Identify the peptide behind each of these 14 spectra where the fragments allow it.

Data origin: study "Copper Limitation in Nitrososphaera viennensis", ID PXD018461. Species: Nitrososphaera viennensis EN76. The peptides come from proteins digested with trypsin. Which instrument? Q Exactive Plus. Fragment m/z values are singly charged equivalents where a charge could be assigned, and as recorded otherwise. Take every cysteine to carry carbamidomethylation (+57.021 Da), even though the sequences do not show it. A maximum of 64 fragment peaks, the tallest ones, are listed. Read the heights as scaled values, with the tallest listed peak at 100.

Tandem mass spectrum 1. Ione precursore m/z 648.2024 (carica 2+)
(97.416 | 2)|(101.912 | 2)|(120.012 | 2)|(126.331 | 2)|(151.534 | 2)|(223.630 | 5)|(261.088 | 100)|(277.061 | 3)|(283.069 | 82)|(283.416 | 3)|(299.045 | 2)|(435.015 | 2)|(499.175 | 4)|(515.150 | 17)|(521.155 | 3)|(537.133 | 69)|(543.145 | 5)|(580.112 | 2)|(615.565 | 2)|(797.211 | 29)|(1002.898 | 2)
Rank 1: no reliable match

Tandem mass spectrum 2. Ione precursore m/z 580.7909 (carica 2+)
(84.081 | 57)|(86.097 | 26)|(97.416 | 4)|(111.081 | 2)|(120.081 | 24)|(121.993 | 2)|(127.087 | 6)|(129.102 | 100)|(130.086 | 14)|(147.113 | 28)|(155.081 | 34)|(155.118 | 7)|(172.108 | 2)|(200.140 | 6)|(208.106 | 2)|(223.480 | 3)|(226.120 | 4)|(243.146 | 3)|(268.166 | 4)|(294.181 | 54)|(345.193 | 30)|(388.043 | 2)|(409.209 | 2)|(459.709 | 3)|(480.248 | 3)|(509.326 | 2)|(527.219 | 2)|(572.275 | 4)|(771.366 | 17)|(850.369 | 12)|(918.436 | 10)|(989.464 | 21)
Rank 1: none found

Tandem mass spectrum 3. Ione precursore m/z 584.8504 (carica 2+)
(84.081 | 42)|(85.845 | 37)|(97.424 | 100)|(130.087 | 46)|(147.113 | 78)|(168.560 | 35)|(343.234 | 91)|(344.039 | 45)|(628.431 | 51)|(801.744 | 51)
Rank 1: no reliable match

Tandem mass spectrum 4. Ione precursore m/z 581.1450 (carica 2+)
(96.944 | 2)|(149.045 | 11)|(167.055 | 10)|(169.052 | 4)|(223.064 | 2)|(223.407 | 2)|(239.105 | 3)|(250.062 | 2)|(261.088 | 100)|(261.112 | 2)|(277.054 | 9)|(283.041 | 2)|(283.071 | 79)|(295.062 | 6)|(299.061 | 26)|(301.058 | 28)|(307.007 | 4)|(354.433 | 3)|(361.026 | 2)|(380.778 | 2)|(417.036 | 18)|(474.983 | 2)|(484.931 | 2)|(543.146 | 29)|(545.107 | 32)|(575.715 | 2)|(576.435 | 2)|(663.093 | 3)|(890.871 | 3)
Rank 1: unassigned

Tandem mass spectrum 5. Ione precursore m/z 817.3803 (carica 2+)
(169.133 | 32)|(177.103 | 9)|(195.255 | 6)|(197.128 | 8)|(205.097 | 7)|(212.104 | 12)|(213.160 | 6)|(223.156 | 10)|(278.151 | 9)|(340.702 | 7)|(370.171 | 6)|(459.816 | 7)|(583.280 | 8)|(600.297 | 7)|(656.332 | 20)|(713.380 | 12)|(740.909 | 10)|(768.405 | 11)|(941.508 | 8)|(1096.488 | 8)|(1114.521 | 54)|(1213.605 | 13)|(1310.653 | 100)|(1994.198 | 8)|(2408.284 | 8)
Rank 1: NPM[+15.9949]NCILARDSGNR (30%)
Peak labels: b(2) = 212.10

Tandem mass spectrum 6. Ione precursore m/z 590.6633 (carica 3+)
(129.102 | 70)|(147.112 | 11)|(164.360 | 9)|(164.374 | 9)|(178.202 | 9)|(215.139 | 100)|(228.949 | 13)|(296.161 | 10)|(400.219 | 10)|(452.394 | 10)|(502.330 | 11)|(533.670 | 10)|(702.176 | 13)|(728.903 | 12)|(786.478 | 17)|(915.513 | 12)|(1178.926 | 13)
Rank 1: ELAAAKEAAEGNLNKLK (90%)
Protein's organism: Nitrososphaera viennensis; Order taken from the database: E1-A3, A4-A9, G11-L13, N14-L16
Peak labels: y(1)-H2O = 129.10 | y(1) = 147.11 | a(2) = 215.14 | b(3)-H2O = 296.16 | y(4) = 502.33 | y(14)++ = 728.90 | y(7) = 786.48 | y(8) = 915.51

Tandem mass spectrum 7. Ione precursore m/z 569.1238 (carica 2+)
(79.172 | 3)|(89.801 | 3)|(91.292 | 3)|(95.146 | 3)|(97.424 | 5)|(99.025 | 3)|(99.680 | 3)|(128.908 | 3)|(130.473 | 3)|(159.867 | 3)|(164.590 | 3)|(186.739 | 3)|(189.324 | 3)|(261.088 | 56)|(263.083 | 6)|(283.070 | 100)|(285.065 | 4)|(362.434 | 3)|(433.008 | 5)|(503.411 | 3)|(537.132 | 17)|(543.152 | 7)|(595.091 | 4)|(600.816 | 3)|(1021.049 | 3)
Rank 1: no peptide assigned

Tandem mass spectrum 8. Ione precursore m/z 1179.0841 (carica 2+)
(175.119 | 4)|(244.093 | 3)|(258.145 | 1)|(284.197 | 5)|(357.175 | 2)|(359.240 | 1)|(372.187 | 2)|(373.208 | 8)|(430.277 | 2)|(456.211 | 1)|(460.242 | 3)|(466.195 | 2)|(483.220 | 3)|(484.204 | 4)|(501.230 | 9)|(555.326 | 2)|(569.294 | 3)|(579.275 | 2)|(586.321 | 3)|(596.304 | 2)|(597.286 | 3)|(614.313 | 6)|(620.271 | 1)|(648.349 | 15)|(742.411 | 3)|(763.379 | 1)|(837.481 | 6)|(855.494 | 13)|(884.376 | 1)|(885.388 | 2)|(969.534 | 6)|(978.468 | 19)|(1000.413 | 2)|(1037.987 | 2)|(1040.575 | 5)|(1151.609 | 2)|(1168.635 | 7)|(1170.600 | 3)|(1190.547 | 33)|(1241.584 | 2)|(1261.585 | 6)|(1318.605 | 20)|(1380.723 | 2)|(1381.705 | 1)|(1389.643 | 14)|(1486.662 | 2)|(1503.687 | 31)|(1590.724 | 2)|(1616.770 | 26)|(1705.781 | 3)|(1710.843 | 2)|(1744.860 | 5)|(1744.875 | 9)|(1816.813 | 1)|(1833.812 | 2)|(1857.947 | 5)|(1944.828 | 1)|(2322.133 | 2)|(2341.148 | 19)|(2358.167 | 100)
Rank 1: not identified

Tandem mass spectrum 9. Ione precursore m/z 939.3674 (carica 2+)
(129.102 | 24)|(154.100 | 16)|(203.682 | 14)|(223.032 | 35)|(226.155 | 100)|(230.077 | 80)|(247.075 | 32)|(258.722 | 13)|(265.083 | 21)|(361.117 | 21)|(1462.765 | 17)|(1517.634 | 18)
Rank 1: NDMPKPGGGPGGGGMGDMDM (60%)
Peak labels: internal PK = 226.16 | b(2) = 230.08 | y(2)-H2O = 247.08 | y(2) = 265.08 | b(3) = 361.12 | y(17) = 1517.63

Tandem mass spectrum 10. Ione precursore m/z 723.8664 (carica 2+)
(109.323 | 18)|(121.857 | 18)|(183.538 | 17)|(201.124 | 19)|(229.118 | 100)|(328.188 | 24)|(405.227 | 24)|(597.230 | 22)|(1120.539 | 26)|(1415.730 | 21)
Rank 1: DIVAACAAGKVDEK (50%)
Peak labels: a(2) = 201.12 | b(2) = 229.12 | b(3) = 328.19

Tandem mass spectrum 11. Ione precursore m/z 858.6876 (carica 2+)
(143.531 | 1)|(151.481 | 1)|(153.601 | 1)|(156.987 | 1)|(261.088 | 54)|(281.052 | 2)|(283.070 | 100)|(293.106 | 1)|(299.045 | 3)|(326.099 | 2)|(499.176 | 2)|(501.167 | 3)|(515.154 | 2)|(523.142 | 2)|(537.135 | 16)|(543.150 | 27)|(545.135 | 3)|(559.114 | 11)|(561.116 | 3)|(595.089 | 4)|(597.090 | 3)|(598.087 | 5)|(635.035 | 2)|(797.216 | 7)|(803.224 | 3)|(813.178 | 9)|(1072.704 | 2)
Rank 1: no peptide assigned

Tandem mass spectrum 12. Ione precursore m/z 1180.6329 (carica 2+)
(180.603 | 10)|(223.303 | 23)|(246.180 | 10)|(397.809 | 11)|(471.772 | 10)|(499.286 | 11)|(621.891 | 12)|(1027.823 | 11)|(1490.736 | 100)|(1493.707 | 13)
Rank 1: LGVATTILTPFEEDLVNVSDVK (60%)
Peak labels: y(2) = 246.18 | y(13) = 1490.74

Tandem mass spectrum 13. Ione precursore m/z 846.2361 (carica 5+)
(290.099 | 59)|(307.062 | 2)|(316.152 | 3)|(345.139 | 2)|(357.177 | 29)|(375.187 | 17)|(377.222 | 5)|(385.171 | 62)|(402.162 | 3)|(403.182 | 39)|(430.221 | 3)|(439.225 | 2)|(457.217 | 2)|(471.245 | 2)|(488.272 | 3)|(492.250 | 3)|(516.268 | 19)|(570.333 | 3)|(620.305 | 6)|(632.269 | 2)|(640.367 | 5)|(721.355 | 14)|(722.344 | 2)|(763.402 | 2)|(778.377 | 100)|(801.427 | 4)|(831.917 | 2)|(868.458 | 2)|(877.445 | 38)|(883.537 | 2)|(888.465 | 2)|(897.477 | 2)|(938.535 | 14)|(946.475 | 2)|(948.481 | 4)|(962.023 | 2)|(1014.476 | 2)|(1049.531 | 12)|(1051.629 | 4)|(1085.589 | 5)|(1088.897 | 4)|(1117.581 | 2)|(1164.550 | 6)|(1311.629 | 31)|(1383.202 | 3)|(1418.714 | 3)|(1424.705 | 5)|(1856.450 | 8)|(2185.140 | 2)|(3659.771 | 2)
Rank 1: SDSLIGSVIGRPGTLPKDVEDVTVETHLFDTAVGTQDMVK (90%)
Protein's organism: Nitrososphaera viennensis; Order taken from the database: S1-S3, G6-R11, P12-E25, T26-H27, M38-K40
Peak labels: b(3) = 290.10 | internal DSL = 316.15 | internal TQD = 345.14 | a(4) = 375.19 | y(3) = 377.22 | b(4)-H2O = 385.17 | internal GTQD = 402.16 | b(4) = 403.18 | y(8)-H2O++ = 430.22 | y(8)++ = 439.23 | a(5) = 488.27 | y(4) = 492.25 | b(5) = 516.27 | y(5) = 620.31 | y(6) = 721.36 | y(7) = 778.38 | y(15)++ = 831.92 | y(8) = 877.45 | y(9) = 948.48 | y(10) = 1049.53 | b(11) = 1085.59 | b(32)+++ = 1117.58 | y(11) = 1164.55 | y(12) = 1311.63 | y(13) = 1424.71 | y(35)++ = 1856.45

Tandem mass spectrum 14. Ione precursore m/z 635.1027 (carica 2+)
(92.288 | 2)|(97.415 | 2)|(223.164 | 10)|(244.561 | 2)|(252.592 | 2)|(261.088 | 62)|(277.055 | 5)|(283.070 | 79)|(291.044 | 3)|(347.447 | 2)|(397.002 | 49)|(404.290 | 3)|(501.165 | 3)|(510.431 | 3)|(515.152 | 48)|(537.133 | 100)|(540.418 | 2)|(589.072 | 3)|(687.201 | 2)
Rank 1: unassigned